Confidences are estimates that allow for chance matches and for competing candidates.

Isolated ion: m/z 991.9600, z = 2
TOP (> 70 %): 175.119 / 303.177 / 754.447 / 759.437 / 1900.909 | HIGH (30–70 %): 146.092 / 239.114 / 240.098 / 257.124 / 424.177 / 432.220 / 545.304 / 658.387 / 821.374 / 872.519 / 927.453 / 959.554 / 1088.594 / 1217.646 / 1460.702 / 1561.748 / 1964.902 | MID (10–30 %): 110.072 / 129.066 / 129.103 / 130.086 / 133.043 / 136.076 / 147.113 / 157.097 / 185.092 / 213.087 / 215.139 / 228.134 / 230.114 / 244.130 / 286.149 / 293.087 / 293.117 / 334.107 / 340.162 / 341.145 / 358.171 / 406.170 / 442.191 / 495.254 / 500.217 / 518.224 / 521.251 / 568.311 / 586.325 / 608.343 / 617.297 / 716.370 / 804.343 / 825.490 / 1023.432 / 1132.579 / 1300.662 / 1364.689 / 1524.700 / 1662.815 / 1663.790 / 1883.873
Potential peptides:
1. QQTTC(cam)M(ox)EESLTLLEQR 0.99
Calculated mass: 1981.9085 Da
Organism: Spodoptera frugiperda
Precursor neutral mass: 1981.905 Da
Marked peaks: 175.119 (y1) | 303.177 (y2) | 432.220 (y3) | 545.304 (y4) | 658.387 (y5) | 759.437 (y6) | 872.519 (y7) | 959.554 (y8) | 1088.594 (y9) | 1217.646 (y10) | 1524.700 (y12) | 257.124 (b2) | 358.171 (b3) | 286.149 (y2-NH3) | 1460.702 (y12-CH4SO) | 1561.748 (y13-CH4SO) | 239.114 (b2-H2O) | 240.098 (b2-NH3) | 340.162 (b3-H2O) | 341.145 (b3-NH3) | 442.191 (b4-NH3) | 215.139 (internal-LT) | 230.114 (internal-QT) | 133.043 (C(cam) immonium)

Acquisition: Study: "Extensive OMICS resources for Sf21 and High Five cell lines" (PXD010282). Species listed for the study: Spodoptera frugiperda and Trichoplusia ni. Cell pellets lysed by sonication in RapiGest, reduced/alkylated, TCA precipitated, LysC/trypsin digested, HLB desalted, offline high-pH RP fractionation into 10 pooled fractions; nanoLC-MS/MS DDA HCD on Orbitrap Fusion Lumos. Conditions of this sample: strain: Sf21; material: cells; extract: tryptic peptides, high pH reversed-phase prefractionated; method: MaxQuant Andromeda peak list, HCD FTMS. Peptides were produced with trypsin as the protease. Peaks come from MaxQuant's processed lists, in which most multiply charged fragments are given as 1+.